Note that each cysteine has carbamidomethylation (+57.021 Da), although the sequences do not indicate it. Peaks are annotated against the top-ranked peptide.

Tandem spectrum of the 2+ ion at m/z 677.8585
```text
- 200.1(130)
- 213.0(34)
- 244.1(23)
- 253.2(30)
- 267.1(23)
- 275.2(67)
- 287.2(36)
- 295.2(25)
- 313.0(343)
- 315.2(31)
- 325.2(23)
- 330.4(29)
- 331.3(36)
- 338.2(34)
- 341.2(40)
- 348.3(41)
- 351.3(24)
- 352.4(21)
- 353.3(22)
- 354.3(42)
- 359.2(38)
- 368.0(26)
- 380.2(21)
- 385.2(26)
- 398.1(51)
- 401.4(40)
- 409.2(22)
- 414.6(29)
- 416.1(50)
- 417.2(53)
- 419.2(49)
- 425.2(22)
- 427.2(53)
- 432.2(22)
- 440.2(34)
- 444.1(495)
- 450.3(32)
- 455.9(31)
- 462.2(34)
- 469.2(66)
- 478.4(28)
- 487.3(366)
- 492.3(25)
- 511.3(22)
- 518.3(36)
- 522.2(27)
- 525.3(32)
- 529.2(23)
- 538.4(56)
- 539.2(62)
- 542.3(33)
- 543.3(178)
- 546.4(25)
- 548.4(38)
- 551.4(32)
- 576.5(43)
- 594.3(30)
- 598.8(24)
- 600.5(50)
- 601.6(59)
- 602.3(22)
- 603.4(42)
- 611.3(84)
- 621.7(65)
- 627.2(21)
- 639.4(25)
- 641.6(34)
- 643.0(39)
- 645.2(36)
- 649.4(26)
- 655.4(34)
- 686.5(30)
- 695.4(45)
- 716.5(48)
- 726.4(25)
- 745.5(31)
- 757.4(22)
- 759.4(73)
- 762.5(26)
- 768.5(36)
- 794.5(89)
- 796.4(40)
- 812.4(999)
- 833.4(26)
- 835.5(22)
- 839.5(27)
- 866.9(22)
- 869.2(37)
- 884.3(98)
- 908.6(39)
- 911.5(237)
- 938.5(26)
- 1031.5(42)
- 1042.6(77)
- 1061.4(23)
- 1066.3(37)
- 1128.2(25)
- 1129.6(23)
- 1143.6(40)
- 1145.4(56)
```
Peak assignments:
- y2, 275.2
- b3-18, 295.2
- b3, 313.0
- b4-17, 427.2
- b4, 444.1
- y4, 487.3
- b5-18, 525.3
- b5, 543.3
- y5, 602.3
- y7-18, 794.5
- y7, 812.4
- y8, 911.5
- y9, 1042.6
First choice: [Acetyl]-AAQMVPIDPDKK, secure
Modified residues: acetylation on the N-terminus | Error: +4.6 ppm | Bond coverage: 6 of 11 | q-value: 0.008 | Protein match: Domain found in IF2B/IF5 family protein (CGC20_2380, A0A3Q8IE42) | Precursor neutral mass: 1353.702 Da | Order not fixed by the main ion series: A1-Q3, P6-I7, P9-D10

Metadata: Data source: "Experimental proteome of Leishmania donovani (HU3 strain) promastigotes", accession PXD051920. Species sampled: Leishmania donovani. The sample: strain: HU3; material: promastigote cells; time: mid-logarithmic growth phase; medium: RPMI with 10% fetal bovine serum and hemin. Digestion protease: trypsin. Measured on LTQ Orbitrap Velos. The fragment scans are low resolution (about ±0.5 m/z).